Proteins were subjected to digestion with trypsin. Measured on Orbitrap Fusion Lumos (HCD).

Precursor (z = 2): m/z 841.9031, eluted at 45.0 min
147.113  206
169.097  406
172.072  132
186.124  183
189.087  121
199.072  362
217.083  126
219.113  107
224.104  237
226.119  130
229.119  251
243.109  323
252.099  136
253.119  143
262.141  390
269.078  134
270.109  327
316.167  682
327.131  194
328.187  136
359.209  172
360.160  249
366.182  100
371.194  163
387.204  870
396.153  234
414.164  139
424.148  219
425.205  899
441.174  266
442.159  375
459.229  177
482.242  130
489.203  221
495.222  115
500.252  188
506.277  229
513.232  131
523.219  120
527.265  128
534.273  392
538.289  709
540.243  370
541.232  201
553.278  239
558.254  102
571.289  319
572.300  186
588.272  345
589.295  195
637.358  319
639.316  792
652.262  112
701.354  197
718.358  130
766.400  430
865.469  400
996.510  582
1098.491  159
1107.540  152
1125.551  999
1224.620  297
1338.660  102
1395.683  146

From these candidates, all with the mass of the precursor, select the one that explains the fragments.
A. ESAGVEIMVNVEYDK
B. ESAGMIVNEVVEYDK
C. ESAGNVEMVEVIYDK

Answer C: ESAGNVEMVEVIYDK. The matched b and y ions number 6 for A, 6 for B and 14 for C.

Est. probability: 0.99
Fragment ions:
147.11 y1
172.07 internal GN
189.09 a2
199.07 b2-H2O
217.08 b2
229.12 internal VE
243.11 internal AGN
262.14 y2
270.11 b3-H2O
327.13 b4-H2O
328.19 internal VEV
360.16 internal VEM
425.21 y3
441.17 b5-H2O
442.16 b5-NH3
459.23 internal VEMV
489.20 internal EMVE
538.29 y4
540.24 b6-H2O
541.23 b6-NH3
558.25 b6
637.36 y5
766.40 y6
865.47 y7
996.51 y8
1107.54 y9-H2O
1125.55 y9
1224.62 y10
1338.66 y11
1395.68 y12